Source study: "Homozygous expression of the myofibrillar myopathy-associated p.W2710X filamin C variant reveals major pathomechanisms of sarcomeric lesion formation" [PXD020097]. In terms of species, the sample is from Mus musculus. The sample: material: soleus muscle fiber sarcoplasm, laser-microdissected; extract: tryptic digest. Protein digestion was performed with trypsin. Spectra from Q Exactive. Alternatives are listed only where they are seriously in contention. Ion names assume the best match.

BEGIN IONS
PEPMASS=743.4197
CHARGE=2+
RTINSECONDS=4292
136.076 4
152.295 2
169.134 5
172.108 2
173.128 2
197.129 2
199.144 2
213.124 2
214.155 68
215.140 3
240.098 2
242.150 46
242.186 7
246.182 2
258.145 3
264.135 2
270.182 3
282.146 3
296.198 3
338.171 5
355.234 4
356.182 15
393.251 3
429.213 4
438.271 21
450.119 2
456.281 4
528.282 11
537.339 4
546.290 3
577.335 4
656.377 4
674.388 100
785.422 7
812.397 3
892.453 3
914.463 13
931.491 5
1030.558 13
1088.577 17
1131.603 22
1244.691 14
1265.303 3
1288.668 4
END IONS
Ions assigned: 246.182 is y2+ | 393.251 is y3+ | 577.335 is y5+ | 674.388 is y6+ | 931.491 is y8+ | 1030.558 is y9+ | 1131.603 is y10+ | 1244.691 is y11+ | 242.150 is b2+ | 355.234 is b3+ | 456.281 is b4+ | 656.377 is y6-H2O+ | 785.422 is y7-H2O+ | 914.463 is y8-NH3+ | 438.271 is b4-H2O+ | 537.339 is b5-H2O+ | 214.155 is a2+ | 197.129 is internal-LT-H2O | 215.140 is internal-LT | 264.135 is internal-PPS-H2O | 282.146 is internal-PPS | 429.213 is internal-PPSF | 528.282 is internal-PPSFV
Best hit: [+57.0215]-ALLTVQEPPSFVK (0.70) / something unlisted (0.30)
Observed mass: 1484.825 Da